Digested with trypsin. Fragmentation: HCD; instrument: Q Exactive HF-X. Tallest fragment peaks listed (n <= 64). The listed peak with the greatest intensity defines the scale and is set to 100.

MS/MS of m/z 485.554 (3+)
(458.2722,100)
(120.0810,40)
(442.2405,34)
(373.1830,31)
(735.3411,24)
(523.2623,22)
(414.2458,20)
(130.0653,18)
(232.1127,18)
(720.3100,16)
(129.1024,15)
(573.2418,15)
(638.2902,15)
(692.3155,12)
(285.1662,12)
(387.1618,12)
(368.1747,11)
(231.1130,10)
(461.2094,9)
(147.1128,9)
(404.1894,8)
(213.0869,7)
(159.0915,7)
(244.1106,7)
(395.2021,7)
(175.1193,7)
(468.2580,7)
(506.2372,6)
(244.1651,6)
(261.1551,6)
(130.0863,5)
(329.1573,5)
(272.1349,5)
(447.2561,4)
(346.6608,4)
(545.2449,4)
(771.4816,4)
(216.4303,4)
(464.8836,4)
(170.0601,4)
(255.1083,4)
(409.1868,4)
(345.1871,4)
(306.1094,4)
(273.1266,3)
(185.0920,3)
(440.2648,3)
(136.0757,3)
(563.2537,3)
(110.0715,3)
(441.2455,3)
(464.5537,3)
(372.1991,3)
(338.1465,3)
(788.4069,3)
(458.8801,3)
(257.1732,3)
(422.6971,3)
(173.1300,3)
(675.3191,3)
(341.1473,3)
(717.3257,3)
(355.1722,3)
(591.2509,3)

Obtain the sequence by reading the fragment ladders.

Precursor m/z = 485.554, charge = 3+, neutral mass = 1453.640 Da.

y series, C-terminal end first, starting from the mass of water plus a proton (19.018):
y1 175.1193: +156.1015 = R
y3 395.2021: +220.0828 = possibly G + Y
y4 523.2623: +128.0602 = Q
y5 638.2902: +115.0279 = D
y6 735.3411: +97.0509 = P
Intact peptide (MH+) less the final y ion: 719.31 = a gap that this step does not resolve

Here is the b series, read from the N-terminus and starting from a proton (1.007):
b2 272.1349: +271.1276 = possibly D + R
b3 387.1618: +115.0269 = D
b4 573.2418: +186.0800 = W
b5 720.3100: +147.0682 = F

Together the steps give [271.1276 Da]DWFPDQ[220.0828 Da]R, with each open stretch written as its mass.

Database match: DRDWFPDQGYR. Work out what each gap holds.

The gap of 271.1276 is DR, calculated 271.128.
The gap of 220.0828 is GY, calculated 220.085.
Peptide mass: 1453.637 Da (calculated).

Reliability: confident
Explained peaks: imm(F) = 120.08, y6 = 735.34, y4 = 523.26, b5 = 720.31, b4 = 573.24, y5 = 638.29, a5 = 692.32, b3 = 387.16, y6 2+ = 368.17, imm(W) = 159.09, y3 = 395.20, y1 = 175.12, y4-NH3 = 506.24, b2 = 272.13, a4 = 545.24, b2-NH3 = 255.11, b6 2+ = 409.19, imm(Y) = 136.08, int. PDQ = 341.15, y6-H2O = 717.33